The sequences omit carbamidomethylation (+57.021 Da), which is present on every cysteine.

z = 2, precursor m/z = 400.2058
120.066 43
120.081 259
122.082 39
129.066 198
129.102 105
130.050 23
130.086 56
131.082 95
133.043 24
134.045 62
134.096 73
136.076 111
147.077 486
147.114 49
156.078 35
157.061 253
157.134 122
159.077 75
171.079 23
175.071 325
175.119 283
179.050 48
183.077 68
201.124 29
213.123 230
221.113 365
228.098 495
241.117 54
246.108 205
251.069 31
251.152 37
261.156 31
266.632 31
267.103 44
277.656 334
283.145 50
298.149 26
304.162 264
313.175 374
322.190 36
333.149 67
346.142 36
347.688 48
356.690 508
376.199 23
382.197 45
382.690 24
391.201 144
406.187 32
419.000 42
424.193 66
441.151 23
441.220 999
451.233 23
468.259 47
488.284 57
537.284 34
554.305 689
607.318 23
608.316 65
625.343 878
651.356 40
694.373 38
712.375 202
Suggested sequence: SSALHER
Conf.: confident, 99%
Molecular formula: C32H54N12O12
Precursor mass error: -1.7 ppm
Matched intensity: 72%
Observed mass: 798.397 Da
Termini: one end was not made by the enzyme
Stretches of unproven order: none
Annotation:
175.119 y1 +R
304.162 y2 +E
441.220 y3 +H
554.305 y4 +L
277.656 y4(2+)
625.343 y5 +A
313.175 y5(2+)
712.375 y6 +S
356.690 y6(2+)
175.071 b2 +SS
246.108 b3 +A
424.193 y3-NH3
537.284 y4-NH3
608.316 y5-NH3
347.688 y6-H2O(2+)
157.061 b2-H2O
228.098 b3-H2O
147.077 a2
391.201 precursor-H2O(2+)
131.082 int SA-CO
159.077 int SA
251.152 int LH
322.190 int ALH
451.233 int ALHE

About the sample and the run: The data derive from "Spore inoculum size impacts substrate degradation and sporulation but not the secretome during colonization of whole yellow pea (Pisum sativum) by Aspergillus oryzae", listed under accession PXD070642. Organisms in this study: Lathyrus oleraceus and Aspergillus oryzae RIB40. Recorded for this sample: material: aqueous extract of colonized pea; time: 7 days; medium: whole yellow pea (solid-state fermentation). Peptides were produced with trypsin as the protease. The instrument in this experiment was Orbitrap Exploris 480.